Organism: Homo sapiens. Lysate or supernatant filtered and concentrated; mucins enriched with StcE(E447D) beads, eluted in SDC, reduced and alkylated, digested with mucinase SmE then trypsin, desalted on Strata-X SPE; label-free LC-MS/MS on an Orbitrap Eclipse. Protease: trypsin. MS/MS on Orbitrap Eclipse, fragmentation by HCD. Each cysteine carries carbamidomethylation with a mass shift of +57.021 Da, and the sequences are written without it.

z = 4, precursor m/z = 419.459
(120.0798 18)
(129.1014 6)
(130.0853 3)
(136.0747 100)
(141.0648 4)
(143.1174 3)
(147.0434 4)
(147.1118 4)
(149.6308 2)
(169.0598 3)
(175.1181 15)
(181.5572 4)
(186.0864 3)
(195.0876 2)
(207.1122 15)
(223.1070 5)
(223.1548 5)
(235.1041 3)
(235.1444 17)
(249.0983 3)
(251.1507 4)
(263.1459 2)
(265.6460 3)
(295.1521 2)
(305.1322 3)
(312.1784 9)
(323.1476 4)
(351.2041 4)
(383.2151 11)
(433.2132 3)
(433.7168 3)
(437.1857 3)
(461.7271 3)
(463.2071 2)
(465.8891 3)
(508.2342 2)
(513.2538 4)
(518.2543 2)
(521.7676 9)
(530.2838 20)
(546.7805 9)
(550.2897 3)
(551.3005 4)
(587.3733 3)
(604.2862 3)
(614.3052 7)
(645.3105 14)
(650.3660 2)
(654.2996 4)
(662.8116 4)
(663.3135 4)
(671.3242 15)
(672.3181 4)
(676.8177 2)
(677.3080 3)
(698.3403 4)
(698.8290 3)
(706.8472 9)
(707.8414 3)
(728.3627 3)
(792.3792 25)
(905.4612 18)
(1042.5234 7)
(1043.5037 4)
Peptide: VYANGQHLFDFAHR 99%
Elemental formula: C77H107N23O20 | Cleavages seen: 11 of 13 | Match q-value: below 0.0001 | From protein: Galectin-4 (LGALS4, P56470) | Location: 287-300 | Precursor neutral mass: 1673.807 Da | Residues whose order the peaks leave open: V1-Y2, G5-Q6
Annotated peaks: {"imm(F)": 120.08, "imm(Y)": 136.07, "y1": 175.12, "int(AN)": 186.09, "int(HL-CO)": 223.15, "a2": 235.14, "int(HL)": 251.15, "y4++": 265.65, "y2-NH3": 295.15, "y2": 312.18, "int(GQH)": 323.15, "y3": 383.22, "y4-NH3": 513.25, "y8++": 521.77, "y4": 530.28, "y10++": 614.31, "y5": 645.31, "y11-NH3++": 662.81, "y11-NH3++ iso1": 663.31, "y11++": 671.32, "y12++": 706.85, "y6": 792.38, "y7": 905.46, "y8": 1042.52}